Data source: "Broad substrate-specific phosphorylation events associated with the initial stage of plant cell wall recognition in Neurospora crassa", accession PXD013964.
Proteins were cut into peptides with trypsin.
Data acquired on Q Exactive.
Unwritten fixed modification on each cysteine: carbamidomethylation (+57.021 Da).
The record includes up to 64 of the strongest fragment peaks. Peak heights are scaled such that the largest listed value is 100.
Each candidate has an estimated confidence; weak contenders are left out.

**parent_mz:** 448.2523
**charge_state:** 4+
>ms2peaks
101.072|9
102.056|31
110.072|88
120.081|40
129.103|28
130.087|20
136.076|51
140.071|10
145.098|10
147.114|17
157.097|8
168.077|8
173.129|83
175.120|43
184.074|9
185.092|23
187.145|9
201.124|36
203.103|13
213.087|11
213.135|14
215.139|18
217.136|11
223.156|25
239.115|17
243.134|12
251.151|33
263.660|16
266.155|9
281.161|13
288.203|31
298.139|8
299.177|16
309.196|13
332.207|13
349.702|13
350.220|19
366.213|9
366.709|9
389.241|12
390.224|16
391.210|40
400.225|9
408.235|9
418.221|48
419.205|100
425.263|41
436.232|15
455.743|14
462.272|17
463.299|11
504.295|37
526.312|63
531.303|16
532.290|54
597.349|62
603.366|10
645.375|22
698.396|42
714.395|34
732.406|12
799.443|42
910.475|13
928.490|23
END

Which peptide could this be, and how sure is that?
1. QGIHIISLETTATHLR	very high

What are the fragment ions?
175.12 (y_1) | 288.20 (y_2) | 425.26 (y_3) | 213.14 (y_3 2+) | 526.31 (y_4) | 263.66 (y_4 2+) | 597.35 (y_5) | 698.40 (y_6) | 349.70 (y_6 2+) | 799.44 (y_7) | 400.23 (y_7 2+) | 928.49 (y_8) | 299.18 (b_3) | 436.23 (b_4) | 408.24 (y_3-NH3) | 910.48 (y_8-H2O) | 455.74 (y_8-H2O 2+) | 168.08 (b_2-H2O) | 281.16 (b_3-H2O) | 418.22 (b_4-H2O) | 419.21 (b_4-NH3) | 531.30 (b_5-H2O) | 532.29 (b_5-NH3) | 266.16 (b_5-H2O 2+) | 645.38 (b_6-NH3) | 732.41 (b_7-NH3) | 366.21 (b_7-H2O 2+) | 366.71 (b_7-NH3 2+) | 101.07 (a_1) | 173.13 (internal IS-CO) | 185.09 (internal TT-H2O) | 201.12 (internal IS) | 203.10 (internal TT) | 215.14 (internal LE-CO) | 223.16 (internal IH-CO) | 239.12 (internal TH) | 243.13 (internal LE) | 251.15 (internal IH) | 102.06 (imm. E) | 110.07 (imm. H)